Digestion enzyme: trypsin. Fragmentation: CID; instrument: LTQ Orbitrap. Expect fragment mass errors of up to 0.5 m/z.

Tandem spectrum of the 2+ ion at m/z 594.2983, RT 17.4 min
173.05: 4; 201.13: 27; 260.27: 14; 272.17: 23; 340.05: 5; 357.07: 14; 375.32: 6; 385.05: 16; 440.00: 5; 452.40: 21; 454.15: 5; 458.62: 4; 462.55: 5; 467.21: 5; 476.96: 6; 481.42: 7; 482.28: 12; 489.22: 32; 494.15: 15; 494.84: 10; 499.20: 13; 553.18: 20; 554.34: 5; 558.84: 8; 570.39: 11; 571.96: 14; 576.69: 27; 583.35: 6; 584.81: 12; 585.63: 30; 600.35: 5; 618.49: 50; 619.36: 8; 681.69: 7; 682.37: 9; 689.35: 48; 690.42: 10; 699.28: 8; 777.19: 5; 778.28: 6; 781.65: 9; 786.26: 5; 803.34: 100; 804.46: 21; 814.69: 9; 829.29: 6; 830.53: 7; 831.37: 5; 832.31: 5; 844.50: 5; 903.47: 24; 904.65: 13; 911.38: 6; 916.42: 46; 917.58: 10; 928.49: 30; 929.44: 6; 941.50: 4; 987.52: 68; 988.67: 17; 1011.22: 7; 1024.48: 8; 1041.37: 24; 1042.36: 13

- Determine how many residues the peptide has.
  Its length is 12 residues.

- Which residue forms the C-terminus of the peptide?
  K, lysine.

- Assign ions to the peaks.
  m/z 803.34: y8
m/z 987.52: y10
m/z 618.49: y6
m/z 689.35: y7
m/z 916.42: y9
m/z 489.22: y5
m/z 585.63: prec-H2O^2
m/z 928.49: b10
m/z 201.13: b2
m/z 1041.37: b11
m/z 272.17: b3
m/z 804.46: y8 M+1
m/z 553.18: b6-NH3
m/z 988.67: y10 M+1
m/z 385.05: b4
m/z 260.27: y2
m/z 357.07: a4 or y3-H2O
m/z 1042.36: b11 M+1
m/z 499.20: b5
m/z 482.28: b5-NH3
m/z 570.39: b6
m/z 690.42: y7 M+1
m/z 917.58: y9 M+1
m/z 682.37: b7-NH3
m/z 699.28: b7
m/z 1024.48: b11-NH3
m/z 619.36: y6 M+1
m/z 558.84: y11^2
m/z 481.42: b5-H2O
m/z 929.44: b10 M+1
m/z 911.38: b10-NH3
m/z 375.32: y3
m/z 554.34: b6-NH3 M+1
m/z 786.26: y8-NH3
m/z 600.35: y6-H2O
m/z 173.05: a2

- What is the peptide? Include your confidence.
  - AEALNAEGGDIK [almost certain]